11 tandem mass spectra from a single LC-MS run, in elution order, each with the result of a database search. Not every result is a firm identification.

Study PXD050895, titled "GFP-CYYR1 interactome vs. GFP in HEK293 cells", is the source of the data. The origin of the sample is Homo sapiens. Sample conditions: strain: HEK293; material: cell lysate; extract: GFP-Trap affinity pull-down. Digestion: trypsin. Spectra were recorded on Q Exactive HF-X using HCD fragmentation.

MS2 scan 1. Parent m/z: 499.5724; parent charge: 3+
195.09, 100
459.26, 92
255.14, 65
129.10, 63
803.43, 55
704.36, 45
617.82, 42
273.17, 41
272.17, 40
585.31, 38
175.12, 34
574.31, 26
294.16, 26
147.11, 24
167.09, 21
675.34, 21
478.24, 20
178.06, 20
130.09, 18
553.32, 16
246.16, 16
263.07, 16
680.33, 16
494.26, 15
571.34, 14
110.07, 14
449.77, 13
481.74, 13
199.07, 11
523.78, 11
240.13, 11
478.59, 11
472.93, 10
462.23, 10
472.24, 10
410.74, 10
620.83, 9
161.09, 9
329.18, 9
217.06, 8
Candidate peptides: unassigned
Measured neutral mass: 1495.695 Da

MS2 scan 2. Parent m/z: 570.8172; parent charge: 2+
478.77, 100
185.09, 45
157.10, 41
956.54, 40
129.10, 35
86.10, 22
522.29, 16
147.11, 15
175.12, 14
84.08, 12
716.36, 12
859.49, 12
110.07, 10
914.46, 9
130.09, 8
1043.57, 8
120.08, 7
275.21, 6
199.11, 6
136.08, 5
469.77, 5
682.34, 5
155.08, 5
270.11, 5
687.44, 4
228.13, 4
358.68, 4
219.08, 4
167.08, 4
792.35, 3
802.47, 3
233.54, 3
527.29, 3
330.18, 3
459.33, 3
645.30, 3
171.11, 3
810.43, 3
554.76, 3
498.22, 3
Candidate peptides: unidentified
Measured neutral mass: 1139.620 Da

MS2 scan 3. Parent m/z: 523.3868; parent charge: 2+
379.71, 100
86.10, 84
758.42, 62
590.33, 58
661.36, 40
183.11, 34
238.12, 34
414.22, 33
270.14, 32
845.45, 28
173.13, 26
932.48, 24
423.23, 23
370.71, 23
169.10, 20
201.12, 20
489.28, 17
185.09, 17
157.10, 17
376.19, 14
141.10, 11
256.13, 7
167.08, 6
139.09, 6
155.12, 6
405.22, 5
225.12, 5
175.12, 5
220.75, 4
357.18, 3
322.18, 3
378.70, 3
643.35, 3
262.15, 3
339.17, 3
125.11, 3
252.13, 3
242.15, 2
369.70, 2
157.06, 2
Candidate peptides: no reliable match
Measured neutral mass: 1044.759 Da
A peptide near this m/z would explain some peaks: LSSPATLNSR, charge 2, m/z 523.28; its peaks: y1 175.12, b2 201.12, y2 262.15, y3 376.19, y4 489.28, y5 590.33, y6 661.36, y7 758.42, y8 845.45, y9 932.48

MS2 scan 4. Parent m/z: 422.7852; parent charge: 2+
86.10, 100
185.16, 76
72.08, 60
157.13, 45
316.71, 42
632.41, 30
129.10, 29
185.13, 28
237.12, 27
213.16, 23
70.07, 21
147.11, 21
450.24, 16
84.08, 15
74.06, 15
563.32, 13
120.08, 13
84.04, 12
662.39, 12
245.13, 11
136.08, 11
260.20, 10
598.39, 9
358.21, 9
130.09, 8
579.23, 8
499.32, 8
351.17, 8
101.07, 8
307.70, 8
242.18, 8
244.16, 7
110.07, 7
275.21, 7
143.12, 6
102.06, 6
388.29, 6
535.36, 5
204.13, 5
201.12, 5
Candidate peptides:
  LVPFLKK	0.90
Measured neutral mass: 843.556 Da
Peak labels:
- Imm-L/I, 86.10
- a2, 185.16
- Imm-V, 72.08
- y5^2+, 316.71
- y5, 632.41
- y1-H2O, 129.10
- b2, 213.16
- Imm-P, 70.07
- y1, 147.11
- Imm-K-NH3, 84.08
- Imm-F, 120.08
- int(PF), 245.13
- int(PFL), 358.21
- y1-NH3, 130.09
- int(LK), 242.18
- y2, 275.21
- y3, 388.29
- y4, 535.36

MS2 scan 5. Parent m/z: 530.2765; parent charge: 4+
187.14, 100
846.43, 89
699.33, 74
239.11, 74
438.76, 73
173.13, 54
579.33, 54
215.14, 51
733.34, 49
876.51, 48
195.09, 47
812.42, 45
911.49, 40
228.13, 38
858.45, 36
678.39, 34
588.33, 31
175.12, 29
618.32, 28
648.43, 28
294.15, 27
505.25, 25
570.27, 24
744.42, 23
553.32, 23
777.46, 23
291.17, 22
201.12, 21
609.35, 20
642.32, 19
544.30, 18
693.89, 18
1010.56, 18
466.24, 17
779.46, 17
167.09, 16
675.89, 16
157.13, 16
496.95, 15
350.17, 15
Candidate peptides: no peptide assigned
Measured neutral mass: 2117.077 Da

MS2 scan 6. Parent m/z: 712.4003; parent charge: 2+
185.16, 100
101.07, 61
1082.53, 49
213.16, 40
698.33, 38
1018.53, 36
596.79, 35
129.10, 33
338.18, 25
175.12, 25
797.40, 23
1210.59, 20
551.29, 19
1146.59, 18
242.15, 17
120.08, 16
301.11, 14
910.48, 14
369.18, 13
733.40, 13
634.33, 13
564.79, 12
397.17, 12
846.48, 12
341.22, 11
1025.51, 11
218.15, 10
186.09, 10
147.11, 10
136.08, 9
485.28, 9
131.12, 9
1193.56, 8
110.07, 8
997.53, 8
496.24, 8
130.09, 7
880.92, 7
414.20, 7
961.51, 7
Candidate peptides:
  LANKDSIGFFIAK	0.90
Taxon: Homo sapiens | Measured neutral mass: 1422.786 Da
Peak labels:
- y1-H2O, 129.10
- Imm-F, 120.08
- y2, 218.15
- y1, 147.11
- y9, 997.53
- y1-NH3, 130.09
Looks chimeric with: VLQGDLVM(+15.99)NVYR, charge 2, m/z 711.87; its peaks: y1 175.12, b2 213.16, y2 338.18, b3 341.22, y4 551.29, y5 698.33, y6 797.40, y7 910.48, y8 1025.51, y9 1082.53, y10 1210.59

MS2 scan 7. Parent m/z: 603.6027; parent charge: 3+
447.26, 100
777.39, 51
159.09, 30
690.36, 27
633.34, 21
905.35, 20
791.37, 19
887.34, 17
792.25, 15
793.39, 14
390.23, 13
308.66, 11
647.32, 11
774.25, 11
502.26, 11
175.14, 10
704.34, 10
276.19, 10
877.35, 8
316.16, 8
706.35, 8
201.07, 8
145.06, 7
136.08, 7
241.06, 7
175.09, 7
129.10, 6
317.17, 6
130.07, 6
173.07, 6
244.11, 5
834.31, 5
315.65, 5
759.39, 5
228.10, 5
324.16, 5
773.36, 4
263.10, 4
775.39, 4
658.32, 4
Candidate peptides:
  KDYFDMFAPKCGGCAR	0.50
Measured neutral mass: 1807.786 Da
Peak labels:
- y8, 791.37
- Imm-Y, 136.08
- y3^2+, 175.09

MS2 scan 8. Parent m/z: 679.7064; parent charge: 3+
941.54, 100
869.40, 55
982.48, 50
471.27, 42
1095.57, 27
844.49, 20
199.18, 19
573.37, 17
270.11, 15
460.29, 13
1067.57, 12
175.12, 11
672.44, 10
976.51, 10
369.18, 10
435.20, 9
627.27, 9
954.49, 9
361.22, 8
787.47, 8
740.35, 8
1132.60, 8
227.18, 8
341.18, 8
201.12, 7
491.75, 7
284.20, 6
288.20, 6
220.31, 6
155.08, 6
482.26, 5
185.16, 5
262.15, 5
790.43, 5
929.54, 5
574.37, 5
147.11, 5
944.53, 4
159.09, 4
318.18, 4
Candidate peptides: unknown
Measured neutral mass: 2036.097 Da

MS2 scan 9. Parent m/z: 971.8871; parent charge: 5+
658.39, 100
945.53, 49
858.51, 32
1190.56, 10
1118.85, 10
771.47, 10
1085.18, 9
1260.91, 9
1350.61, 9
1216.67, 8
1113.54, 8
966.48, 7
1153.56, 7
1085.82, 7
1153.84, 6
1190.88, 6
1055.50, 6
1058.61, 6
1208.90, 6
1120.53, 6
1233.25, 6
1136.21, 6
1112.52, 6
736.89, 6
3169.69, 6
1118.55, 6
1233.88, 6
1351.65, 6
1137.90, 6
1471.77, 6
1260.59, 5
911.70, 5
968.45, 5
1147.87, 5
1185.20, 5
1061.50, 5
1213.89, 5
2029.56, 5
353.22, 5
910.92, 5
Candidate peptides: not identified
Measured neutral mass: 4854.399 Da

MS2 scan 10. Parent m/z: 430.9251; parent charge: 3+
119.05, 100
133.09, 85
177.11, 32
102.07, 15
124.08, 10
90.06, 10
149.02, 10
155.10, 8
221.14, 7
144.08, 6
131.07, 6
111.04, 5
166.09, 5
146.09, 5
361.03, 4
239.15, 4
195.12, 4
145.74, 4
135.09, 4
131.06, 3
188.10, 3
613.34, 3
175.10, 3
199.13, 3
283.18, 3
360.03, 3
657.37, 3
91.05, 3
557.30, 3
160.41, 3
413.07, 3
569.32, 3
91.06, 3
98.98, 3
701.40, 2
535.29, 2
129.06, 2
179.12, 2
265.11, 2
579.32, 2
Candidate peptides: no reliable match
Measured neutral mass: 1289.753 Da

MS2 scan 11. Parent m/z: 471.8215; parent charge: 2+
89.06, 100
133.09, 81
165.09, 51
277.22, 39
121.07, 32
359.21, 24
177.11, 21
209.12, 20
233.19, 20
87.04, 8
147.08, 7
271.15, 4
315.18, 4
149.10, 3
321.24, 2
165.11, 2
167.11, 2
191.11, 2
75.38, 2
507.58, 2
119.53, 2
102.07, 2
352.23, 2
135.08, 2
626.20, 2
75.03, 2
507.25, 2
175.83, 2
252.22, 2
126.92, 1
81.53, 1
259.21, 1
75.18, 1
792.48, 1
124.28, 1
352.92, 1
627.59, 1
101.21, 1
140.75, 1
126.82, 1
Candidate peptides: no reliable match
Measured neutral mass: 941.628 Da